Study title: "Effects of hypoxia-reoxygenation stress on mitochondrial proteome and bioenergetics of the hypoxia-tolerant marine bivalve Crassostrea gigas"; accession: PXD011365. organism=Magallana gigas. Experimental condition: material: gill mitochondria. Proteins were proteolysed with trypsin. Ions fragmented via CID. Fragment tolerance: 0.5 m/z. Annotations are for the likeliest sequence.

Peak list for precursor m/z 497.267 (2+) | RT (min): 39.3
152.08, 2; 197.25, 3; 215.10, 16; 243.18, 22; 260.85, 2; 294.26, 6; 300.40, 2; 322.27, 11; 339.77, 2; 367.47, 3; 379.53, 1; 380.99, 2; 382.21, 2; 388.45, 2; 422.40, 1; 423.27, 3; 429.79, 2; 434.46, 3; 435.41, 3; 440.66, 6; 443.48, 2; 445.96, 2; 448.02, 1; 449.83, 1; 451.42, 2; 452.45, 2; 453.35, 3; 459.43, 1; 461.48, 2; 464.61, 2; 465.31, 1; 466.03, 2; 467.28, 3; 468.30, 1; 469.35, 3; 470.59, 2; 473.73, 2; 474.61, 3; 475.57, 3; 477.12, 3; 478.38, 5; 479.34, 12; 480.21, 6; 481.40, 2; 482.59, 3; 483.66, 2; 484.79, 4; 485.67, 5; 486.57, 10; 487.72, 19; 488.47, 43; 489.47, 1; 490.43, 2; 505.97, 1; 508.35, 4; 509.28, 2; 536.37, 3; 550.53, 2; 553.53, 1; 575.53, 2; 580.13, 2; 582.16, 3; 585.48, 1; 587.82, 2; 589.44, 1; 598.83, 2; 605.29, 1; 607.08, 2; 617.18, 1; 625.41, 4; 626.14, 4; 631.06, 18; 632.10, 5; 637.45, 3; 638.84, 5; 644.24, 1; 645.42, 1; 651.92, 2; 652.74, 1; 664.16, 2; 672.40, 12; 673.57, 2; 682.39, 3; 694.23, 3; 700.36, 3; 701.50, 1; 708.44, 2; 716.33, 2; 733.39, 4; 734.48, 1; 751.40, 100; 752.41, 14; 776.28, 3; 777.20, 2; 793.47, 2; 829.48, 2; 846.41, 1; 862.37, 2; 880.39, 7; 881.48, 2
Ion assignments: 294.26 -> y2; 423.27 -> y3; 536.37 -> y4; 637.45 -> y5; 751.40 -> y7; 880.39 -> y8; 243.18 -> b2; 700.36 -> b7; 733.39 -> y7-H2O; 682.39 -> b7-H2O; 215.10 -> a2; 672.40 -> a7; 488.47 -> precursor-H2O^2; 701.50 -> b7 iso1; 734.48 -> y7-H2O iso1; 752.41 -> y7 iso1; 881.48 -> y8 iso1
Candidate sequences:
  LEGGTIEFK (confident)
Chemical formula: C45H72N10O15
Monoisotopic mass: 992.5179 Da
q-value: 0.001
Neutral mass: 992.519 Da
Residues the ladder does not order: F8-K9